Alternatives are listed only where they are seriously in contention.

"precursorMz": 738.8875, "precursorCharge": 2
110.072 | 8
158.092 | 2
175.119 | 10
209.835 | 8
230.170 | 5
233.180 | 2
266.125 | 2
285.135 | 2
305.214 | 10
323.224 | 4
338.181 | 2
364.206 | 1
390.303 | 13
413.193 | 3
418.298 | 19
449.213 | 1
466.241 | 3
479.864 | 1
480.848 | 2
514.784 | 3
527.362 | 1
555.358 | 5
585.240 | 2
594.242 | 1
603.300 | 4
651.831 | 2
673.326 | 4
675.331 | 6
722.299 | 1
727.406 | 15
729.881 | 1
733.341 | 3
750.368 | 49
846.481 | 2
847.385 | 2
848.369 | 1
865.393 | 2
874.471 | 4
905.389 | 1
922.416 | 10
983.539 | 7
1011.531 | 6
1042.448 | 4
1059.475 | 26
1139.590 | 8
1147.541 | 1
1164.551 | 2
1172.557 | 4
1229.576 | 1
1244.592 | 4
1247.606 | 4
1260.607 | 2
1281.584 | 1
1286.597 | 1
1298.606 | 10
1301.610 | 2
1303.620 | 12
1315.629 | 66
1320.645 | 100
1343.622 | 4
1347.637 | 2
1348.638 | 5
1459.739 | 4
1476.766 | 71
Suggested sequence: [TMTpro]-IHGDFHQYR, probability 99%
PTMs: a TMTpro tag on the N-terminus; Elemental formula: C61[13C]7H98N18[15N]2O17; Calculated mass: 1475.7594 Da; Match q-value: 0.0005; From protein: Complement C5 (C5, A0A9F5J254); Residues: 1324-1332; Measured neutral mass: 1475.760 Da; Order taken from the database: none
Peak assignments:
110.072,imm H
158.092,y1-NH3
175.119,y1
305.214,tag ion
338.181,y2
364.206,b4^2
390.303,a1
413.193,internal-FHQ
418.298,b1
449.213,y3-NH3
466.241,y3
527.362,a2
555.358,b2
603.300,y4
651.831,b8^2
727.406,b4
729.881,parent-H2O^2
733.341,y5-NH3
750.368,y5
846.481,a5
847.385,y6-H2O
848.369,y6-NH3
865.393,y6
874.471,b5
905.389,y7-NH3
922.416,y7
983.539,a6
1011.531,b6
1042.448,y8-NH3
1059.475,y8
1139.590,b7
1476.766,parent

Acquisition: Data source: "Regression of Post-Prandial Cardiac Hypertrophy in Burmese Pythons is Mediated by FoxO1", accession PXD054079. Sample source (organism): Python bivittatus. The study asks how post-prandial cardiac hypertrophy in Burmese pythons regresses during fasting after a meal. Python ventricular tissue from several feeding timepoints (2 pythons per timepoint, 2 preparations per ventricle) was profiled by TMT-based proteomics alongside transcriptomics, and FoxO1 function was tested in cultured cardiomyocytes treated with post-fed python plasma. Experimental condition: material: heart ventricle tissue; mixed: pooled feeding timepoints (TMT multiplex). Proteolytic enzyme: trypsin. Data acquired on Q Exactive HF-X. Multiply charged fragments may be listed at their singly charged m/z, since the data were charge-deconvoluted.